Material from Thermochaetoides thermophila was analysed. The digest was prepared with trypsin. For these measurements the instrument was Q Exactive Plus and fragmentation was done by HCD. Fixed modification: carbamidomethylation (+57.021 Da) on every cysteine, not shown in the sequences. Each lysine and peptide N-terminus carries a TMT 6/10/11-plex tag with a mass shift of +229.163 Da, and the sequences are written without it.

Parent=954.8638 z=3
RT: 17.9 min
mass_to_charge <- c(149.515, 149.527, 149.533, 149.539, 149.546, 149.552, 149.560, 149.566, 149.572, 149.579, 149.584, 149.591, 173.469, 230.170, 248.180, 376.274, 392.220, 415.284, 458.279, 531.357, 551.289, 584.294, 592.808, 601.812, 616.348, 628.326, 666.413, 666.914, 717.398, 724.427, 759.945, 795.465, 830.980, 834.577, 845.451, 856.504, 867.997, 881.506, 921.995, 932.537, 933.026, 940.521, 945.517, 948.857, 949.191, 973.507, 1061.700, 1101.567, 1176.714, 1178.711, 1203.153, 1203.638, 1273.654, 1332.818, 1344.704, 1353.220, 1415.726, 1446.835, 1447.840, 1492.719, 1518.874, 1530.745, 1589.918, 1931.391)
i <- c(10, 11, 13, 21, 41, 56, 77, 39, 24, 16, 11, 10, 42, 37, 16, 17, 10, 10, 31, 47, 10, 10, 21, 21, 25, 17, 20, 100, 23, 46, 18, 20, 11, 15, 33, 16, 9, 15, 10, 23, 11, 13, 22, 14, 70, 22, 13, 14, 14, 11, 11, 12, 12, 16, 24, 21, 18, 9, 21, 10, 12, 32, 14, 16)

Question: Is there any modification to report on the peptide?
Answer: Yes, the peptide is modified: deamidation on N13.

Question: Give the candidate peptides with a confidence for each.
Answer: LDSATQQQTAAAN(deam)GVDNLTKK - near certain, 99%

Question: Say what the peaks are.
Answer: 376.274 (y1 +K), 834.577 (y3 +TK), 1061.700 (y5 +NL), 531.357 (y5++), 1332.818 (y8 +GVD), 666.914 (y8++), 1447.840 (y9 +N(deam)), 724.427 (y9++), 1518.874 (y10 +A), 759.945 (y10++), 1589.918 (y11 +A), 795.465 (y11++), 830.980 (y12++ +A), 881.506 (y13++ +T), 1203.153 (y19++), 458.279 (b2 +LD), 616.348 (b4 +SA), 717.398 (b5 +T), 845.451 (b6 +Q), 973.507 (b7 +Q), 1101.567 (b8 +Q), 1273.654 (b10 +TA), 1344.704 (b11 +A), 1415.726 (b12 +A), 1530.745 (b13 +N(deam)), 945.517 (a7), 948.857 (parent-H2O+++), 949.191 (parent-NH3+++), 230.170 (intact tag)

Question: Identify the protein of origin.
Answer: Uncharacterized protein (CTHT_0001800, G0RZ59, Chaetomium thermophilum), residues 389 to 409.

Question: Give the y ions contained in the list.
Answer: y1, y3, y5, y8, y9, y10, y11, y12, y13 and y19.